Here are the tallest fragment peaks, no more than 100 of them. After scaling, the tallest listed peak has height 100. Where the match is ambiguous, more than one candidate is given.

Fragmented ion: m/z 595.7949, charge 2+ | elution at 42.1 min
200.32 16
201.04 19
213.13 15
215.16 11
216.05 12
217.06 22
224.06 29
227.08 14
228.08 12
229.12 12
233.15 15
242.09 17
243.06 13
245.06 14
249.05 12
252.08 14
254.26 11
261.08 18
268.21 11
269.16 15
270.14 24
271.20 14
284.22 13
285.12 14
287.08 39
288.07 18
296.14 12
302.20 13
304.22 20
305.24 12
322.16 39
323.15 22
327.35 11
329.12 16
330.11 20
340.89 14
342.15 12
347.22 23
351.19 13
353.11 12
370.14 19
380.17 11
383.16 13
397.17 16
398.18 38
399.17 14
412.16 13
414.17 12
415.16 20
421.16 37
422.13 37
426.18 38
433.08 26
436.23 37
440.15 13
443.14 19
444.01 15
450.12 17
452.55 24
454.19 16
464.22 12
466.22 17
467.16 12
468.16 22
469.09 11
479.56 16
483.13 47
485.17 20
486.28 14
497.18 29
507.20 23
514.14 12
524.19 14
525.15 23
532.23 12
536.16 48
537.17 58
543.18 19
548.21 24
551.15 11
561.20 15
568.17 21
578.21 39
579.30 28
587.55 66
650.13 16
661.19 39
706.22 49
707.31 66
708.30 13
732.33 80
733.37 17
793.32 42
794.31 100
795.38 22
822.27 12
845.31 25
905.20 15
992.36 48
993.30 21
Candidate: [Gln->pyro-Glu]-QSAQSGIDVFR
Chance of being right: 99%
Not ruled out: -
Modified residues: cyclisation to pyroglutamate on the N-terminus
Formula: C51H79N15O18
Calculated mass: 1189.5728 Da
Precursor error: +2.1 ppm
Intensity explained: 23%
Protein: Pyruvate carboxylase (pyc, Q9KWU4)
Position in protein: 636-646
Organism: Bacillus subtilis
Neutral mass: 1189.575 Da
Residues whose order the peaks leave open: Q1-S2, G6-I7, F10-R11
Peak assignments: precursor-NH3(2+) = 587.55, y6 = 706.22, y4 = 536.16, y9 = 992.36, y7 = 793.32, y2 = 322.16, b4 = 398.18, y3 = 421.16, b3 = 270.14, b6-NH3 = 525.15, y9 M+1 = 993.30, b5 = 485.17, a4 = 370.14, a3 = 242.09, b4 M+1 = 399.17, b3-H2O = 252.08, b6-H2O = 524.19

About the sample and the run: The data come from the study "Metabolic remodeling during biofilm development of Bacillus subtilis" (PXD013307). Species of origin: Bacillus subtilis subsp. subtilis NCIB 3610 = ATCC 6051 = DSM 10. Conditions of this sample: strain: NCIB 3610; material: pellicle biofilm cells; time: 32 h. Digestion protease: trypsin. Ion dissociation was performed by HCD. Low-resolution MS/MS; allow 0.5 m/z on fragment masses.